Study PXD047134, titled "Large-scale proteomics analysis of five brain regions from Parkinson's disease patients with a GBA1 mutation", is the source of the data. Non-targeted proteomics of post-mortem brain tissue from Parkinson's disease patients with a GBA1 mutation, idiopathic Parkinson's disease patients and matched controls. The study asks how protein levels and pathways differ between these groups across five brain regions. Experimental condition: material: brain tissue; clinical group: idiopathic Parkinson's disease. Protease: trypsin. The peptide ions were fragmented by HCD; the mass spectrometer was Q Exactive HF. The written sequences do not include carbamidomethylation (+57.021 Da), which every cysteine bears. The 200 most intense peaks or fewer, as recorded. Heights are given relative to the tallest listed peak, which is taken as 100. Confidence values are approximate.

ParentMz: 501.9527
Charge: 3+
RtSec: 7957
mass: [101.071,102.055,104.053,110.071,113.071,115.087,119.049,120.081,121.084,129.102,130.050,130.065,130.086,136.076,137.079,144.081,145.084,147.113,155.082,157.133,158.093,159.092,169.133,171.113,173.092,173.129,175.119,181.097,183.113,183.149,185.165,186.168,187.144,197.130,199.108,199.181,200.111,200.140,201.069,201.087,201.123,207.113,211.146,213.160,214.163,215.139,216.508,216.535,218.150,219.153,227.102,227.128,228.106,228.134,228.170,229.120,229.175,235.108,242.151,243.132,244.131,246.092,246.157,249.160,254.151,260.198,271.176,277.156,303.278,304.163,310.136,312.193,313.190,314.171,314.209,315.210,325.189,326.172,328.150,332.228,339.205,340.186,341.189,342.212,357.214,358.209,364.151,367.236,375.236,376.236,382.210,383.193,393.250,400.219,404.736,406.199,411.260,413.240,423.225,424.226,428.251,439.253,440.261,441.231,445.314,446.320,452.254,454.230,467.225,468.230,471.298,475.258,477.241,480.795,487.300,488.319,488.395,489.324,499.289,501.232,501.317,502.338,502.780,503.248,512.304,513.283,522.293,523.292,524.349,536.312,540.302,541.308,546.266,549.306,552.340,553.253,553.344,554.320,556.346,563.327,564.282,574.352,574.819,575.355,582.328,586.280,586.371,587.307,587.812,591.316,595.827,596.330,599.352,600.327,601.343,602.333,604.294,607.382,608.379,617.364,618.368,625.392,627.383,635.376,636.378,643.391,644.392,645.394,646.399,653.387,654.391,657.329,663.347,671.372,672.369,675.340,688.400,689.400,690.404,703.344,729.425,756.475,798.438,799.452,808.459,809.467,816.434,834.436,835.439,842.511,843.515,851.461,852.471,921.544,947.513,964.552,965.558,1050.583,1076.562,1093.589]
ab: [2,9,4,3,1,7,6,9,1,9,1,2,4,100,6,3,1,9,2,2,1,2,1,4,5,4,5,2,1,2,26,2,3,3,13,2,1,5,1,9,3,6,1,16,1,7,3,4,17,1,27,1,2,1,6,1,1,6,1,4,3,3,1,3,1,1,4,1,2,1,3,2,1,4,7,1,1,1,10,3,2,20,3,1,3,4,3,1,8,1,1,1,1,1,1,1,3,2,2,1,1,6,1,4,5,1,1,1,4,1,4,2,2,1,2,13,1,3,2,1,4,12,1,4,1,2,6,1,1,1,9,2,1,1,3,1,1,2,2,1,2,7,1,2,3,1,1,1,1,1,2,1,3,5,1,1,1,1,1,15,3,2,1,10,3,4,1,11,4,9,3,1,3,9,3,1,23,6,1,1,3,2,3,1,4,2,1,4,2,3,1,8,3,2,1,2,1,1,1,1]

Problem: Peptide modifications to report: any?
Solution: Yes, it has citrullination on R11.

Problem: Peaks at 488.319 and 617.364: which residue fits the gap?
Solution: The spacing of 129.045 matches glutamate (E), whose residue mass is 129.043.

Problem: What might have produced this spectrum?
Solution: VLTPELYAELR[Deamidated]AK, probability 90%

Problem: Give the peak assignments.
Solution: imm E (102.055), y1-H2O (129.102), y1-NH3 (130.086), imm Y (136.076), imm Y isotope (137.079), y1 (147.113), int(TP-CO) (171.113), int(AE-CO) (173.092), int(TP-H2O) (181.097), a2 (185.165), a2 isotope (186.168), int(LT-CO) (187.144), int(LT-H2O) (197.130), int(TP) (199.108), int(TP) isotope (200.111), y2-H2O (200.140), int(AE) (201.087), y2-NH3 (201.123), int(YA-CO) (207.113), b2 (213.160), b2 isotope (214.163), int(LT) (215.139), y2 (218.150), y2 isotope (219.153), int(PE) (227.102), int(PE) isotope (228.106), int(YA) (235.108), int(EL) (243.132), int(LY-CO) (249.160), int(LR[Deamidated]) (271.176), int(LY) (277.156), int(LTP) (312.193), int(AEL) (314.171), b3 (314.209), b3 isotope (315.210), int(TPE) (328.150), int(PEL) (340.186), int(PEL) isotope (341.189), int(LR[Deamidated]A) (342.212), y3-NH3 (358.209), int(YAE) (364.151), y3 (375.236), y3 isotope (376.236), int(ELR[Deamidated]-H2O) (382.210), b4-H2O (393.250), int(ELR[Deamidated]) (400.219), int(ELY) (406.199), b4 (411.260), int(LTPE) (441.231), y4-NH3 (471.298), y4 (488.319), y4 isotope (489.324), int(PELY) (503.248), a5 (512.304), b5-H2O (522.293), b5-H2O isotope (523.292), b5 (540.302), b5 isotope (541.308), y10-NH3++ (587.307), y10-NH3++ isotope (587.812), y10++ (595.827), y10++ isotope (596.330), y5-H2O (599.352), y5 (617.364), y5 isotope (618.368), a6 (625.392), b6-H2O (635.376), b6-H2O isotope (636.378), b6 (653.387), b6 isotope (654.391), y6-NH3 (671.372), y6 (688.400), y6 isotope (689.400), y6 2nd isotope (690.404), b7-H2O (798.438), y7-NH3 (834.436), y7-NH3 isotope (835.439), y7 (851.461), y7 isotope (852.471), y8-NH3 (947.513), y8 (964.552), y8 isotope (965.558), y9-NH3 (1076.562), y9 (1093.589)

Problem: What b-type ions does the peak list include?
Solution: b2, b3, b4, b5 and b6.

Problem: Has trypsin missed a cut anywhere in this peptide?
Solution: No missed sites.

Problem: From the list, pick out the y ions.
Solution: y1, y2, y3, y4, y5, y6, y7, y8, y9 and y10.